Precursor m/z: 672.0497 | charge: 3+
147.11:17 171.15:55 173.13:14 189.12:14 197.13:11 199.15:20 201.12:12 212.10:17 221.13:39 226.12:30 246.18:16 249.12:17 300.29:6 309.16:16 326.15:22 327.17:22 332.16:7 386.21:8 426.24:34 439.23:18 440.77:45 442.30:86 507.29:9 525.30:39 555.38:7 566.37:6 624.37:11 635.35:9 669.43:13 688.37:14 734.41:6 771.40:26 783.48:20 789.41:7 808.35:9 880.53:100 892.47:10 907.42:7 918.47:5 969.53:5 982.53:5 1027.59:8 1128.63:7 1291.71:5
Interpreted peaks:
y1	147.11
y2	246.18
y3^2	173.13
y4	442.30
y5	555.38
y6	669.43
y7	783.48
y8	880.53
y8^2	440.77
y9	1027.59
y10	1128.63
y11	1291.71
b2	199.15
b5	525.30
b6	624.37
b5-H2O	507.29
a2	171.15
int. VP	197.13
int. TV	201.12
int. PN	212.10
int. TF-CO	221.13
int. PQ	226.12
int. TF	249.12
int. PQT-H2O	309.16
int. PNN	326.15
int. PQT	327.17
int. VPQT	426.24
int. PNNI	439.23
int. PNNIPV	635.35
int. PQTVVY	688.37
Candidate: VVPQTVVYTFPNNIPVVK
Match confidence: very high
Theoretical neutral mass: 2013.1299 Da; Error: -1.3 ppm; Cleavages seen: 14 of 17; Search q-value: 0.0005; Protein match: Uncharacterized protein (PF3D7_1312500, C0H5B0); Organism: Plasmodium falciparum; Measured neutral mass: 2013.127 Da

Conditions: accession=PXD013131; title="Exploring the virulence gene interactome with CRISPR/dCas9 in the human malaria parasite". The sample material stems from Plasmodium falciparum 3D7. The sample: strain: 3D7. Cleaved with trypsin. Data were collected with HCD fragmentation on Q Exactive HF-X.